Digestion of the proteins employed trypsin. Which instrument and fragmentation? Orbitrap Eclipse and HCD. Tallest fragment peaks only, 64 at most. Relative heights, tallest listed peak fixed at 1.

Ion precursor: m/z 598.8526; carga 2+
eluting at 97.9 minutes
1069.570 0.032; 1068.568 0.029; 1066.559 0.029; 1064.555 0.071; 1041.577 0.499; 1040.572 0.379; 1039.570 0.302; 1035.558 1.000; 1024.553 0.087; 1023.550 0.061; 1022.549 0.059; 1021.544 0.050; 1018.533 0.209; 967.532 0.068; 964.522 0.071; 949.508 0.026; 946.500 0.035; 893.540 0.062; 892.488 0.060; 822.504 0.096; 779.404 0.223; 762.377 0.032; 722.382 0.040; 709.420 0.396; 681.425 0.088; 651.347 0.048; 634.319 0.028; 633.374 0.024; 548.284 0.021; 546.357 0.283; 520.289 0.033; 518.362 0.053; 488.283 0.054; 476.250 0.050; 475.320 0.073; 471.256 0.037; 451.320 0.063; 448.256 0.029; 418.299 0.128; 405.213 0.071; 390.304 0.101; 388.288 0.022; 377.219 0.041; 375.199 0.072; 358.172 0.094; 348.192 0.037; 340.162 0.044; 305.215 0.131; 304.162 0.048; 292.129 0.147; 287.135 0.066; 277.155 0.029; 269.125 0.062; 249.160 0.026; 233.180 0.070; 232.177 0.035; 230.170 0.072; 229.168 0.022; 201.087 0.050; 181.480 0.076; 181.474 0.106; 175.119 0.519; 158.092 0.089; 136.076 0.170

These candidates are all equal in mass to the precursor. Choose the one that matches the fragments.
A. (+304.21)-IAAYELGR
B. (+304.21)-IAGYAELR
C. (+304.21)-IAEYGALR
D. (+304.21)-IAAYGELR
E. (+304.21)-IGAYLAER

E, sequence (+304.21)-IGAYLAER. Compare the matched b and y ions: 3 for A, 7 for B, 3 for C, 3 for D and 13 for E.

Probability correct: 99%
What each peak is:
136.076,immonium Y
158.092,y1-NH3
175.119,y1
287.135,y2-NH3
292.129,int. GAY
304.162,y2
305.215,tag ion
348.192,int. AYL
358.172,y3-NH3
375.199,y3
390.304,a1
405.213,int. GAYL
418.299,b1
471.256,y4-NH3
475.320,b2
488.283,y4
518.362,a3
546.357,b3
634.319,y5-NH3
651.347,y5
681.425,a4
709.420,b4
722.382,y6
762.377,y7-NH3
779.404,y7
822.504,b5
893.540,b6